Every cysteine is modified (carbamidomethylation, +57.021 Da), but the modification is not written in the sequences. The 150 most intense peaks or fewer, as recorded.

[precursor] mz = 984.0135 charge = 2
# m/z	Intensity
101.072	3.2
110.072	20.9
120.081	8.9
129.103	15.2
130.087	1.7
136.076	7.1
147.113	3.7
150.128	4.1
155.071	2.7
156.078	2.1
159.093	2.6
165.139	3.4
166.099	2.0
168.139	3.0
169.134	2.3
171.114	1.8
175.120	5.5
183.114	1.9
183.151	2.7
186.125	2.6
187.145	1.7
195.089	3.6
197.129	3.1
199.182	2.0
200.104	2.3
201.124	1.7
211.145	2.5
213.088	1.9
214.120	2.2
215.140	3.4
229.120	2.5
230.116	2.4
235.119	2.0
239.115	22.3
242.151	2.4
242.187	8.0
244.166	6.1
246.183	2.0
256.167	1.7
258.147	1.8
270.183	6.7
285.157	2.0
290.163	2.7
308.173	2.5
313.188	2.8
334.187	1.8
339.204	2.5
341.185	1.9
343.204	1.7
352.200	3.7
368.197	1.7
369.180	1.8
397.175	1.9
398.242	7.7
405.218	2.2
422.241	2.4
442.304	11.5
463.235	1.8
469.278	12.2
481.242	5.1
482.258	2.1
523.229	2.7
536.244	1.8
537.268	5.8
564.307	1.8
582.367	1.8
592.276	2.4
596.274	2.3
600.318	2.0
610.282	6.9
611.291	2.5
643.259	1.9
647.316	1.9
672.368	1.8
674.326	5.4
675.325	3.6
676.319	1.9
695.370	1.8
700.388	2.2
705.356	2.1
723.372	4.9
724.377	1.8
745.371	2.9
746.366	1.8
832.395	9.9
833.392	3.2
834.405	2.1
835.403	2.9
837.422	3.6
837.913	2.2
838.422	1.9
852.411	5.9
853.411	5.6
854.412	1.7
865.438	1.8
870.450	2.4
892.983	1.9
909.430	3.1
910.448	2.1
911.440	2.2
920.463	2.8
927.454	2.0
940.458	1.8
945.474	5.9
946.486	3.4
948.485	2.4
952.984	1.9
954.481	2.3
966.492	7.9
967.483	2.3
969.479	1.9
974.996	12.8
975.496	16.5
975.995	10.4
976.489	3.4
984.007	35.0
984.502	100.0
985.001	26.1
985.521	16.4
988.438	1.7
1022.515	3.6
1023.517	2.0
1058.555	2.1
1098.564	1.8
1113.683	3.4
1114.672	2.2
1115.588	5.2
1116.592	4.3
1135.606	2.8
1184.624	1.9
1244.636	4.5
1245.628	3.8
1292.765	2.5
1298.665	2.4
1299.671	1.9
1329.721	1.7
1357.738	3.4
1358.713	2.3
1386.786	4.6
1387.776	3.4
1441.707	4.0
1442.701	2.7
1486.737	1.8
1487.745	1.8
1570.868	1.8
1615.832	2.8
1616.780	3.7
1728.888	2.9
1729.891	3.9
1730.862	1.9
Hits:
1. HTIEEIEGLISAHDQFK - fairly high, 90%
Modifications: none; Formula: C87H135N23O29; Share of listed intensity explained: 38%; Neutral mass: 1966.012 Da; Cleavage: one end was not made by the enzyme
Fragment matches:
ion	m/z
b2	239.115
immonium H	110.072
precursor-H2O²⁺+i	975.496
y1-H2O	129.103
precursor-H2O²⁺	974.996
precursor-H2O²⁺+2i	975.995
y7	832.395
immonium F	120.081
b5	610.282
y8	945.474
b7	852.411
y4	537.268
b7+i	853.411
y5	674.326
y10	1115.588
b4	481.242
b6	723.372
y11	1244.636
y10+i	1116.592
y15+i	1729.891
y1	147.113
b3	352.200
b15²⁺	837.422
y5+i	675.325
b9	1022.515
y8+i	946.486
int TI	215.140
y12	1357.738
precursor-H2O²⁺+3i	976.489
y7+i	833.392
immonium Q	101.072
int TI-H2O	197.129
b8	909.430
y15	1728.888
y6	745.371
b10	1135.606
b5-H2O	592.276
y3	422.241
y3-NH3	405.218
b6-H2O	705.356
y9	1058.555
b9+i	1023.517
int IS-H2O	183.114
y13+i	1487.745
b4-H2O	463.235
int GL	171.114
b6+i	724.377
b3-H2O	334.187
y10-NH3	1098.564
y13	1486.737
a6	695.370
int IS	201.124
b7+2i	854.412
y1-NH3	130.087
int TI-CO	187.145

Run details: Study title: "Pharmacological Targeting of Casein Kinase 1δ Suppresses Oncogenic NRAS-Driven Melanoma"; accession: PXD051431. Taxonomy: Homo sapiens. Sample details: strain: SK-MEL-103; material: cells; treatment: bait: FLAG-S-NRAS Q61R; extract: tandem affinity purification (anti-FLAG then S-protein). For digestion, trypsin was used. Fragment spectra were generated by HCD and measured on Q Exactive.